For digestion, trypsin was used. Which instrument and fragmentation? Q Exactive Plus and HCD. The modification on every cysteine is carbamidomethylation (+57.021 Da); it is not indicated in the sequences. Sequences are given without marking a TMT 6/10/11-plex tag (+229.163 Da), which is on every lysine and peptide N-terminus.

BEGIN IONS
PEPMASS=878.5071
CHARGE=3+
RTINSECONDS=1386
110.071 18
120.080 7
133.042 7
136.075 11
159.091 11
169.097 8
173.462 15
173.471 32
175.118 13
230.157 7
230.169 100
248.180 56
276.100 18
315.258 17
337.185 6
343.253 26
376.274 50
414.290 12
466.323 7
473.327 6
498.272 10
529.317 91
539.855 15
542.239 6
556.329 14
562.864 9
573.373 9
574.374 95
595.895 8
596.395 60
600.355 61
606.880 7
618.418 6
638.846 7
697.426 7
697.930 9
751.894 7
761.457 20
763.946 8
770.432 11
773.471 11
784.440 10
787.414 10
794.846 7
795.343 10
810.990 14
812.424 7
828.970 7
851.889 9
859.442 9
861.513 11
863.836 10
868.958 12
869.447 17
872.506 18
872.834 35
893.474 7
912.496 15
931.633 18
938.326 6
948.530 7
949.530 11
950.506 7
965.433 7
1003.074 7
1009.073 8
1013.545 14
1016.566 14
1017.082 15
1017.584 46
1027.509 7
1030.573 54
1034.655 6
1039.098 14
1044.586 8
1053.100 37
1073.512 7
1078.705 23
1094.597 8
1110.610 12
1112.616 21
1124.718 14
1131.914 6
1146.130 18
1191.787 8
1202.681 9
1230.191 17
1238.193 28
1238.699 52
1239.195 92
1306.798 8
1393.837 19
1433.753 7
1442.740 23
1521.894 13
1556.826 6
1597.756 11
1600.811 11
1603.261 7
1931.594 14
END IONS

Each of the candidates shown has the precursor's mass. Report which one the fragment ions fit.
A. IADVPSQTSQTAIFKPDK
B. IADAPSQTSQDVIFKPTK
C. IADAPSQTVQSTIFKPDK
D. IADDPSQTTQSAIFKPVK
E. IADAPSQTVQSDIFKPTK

Option E: IADAPSQTVQSDIFKPTK. Matched b and y ions stand at 7 for A, 23 for B, 20 for C, 7 for D and 29 for E.

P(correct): 99%
Ions assigned:
- y1 +K, 376.274
- y3 +PT, 574.374
- y4 +K, 931.633
- y4(2+), 466.323
- y5 +F, 1078.705
- y5(2+), 539.855
- y6 +I, 1191.787
- y6(2+), 596.395
- y7 +D, 1306.798
- y8 +S, 1393.837
- y8(2+), 697.426
- y9 +Q, 1521.894
- y9(2+), 761.457
- y10(2+) +V, 810.990
- y11(2+) +T, 861.513
- y14(2+) +PSQ, 1017.584
- y15(2+) +A, 1053.100
- y16(2+) +D, 1110.610
- y17(2+) +A, 1146.130
- b1 +I, 343.253
- b2 +A, 414.290
- b3 +D, 529.317
- b4 +A, 600.355
- b6 +PS, 784.440
- b7 +Q, 912.496
- b8 +T, 1013.545
- b9 +V, 1112.616
- b12 +QSD, 1442.740
- b15(2+) +IFK, 1030.573
- y2-18(2+), 230.157
- y14-17(2+), 1009.073
- y15-17(2+), 1044.586
- b9-18, 1094.597
- a1, 315.258
- prec-18(3+), 872.506
- prec-17(3+), 872.834
- int AP, 169.097
- int IFK, 618.418
- immonium F, 120.080
- tag ion, 230.169
- y8(2+)+i, 697.930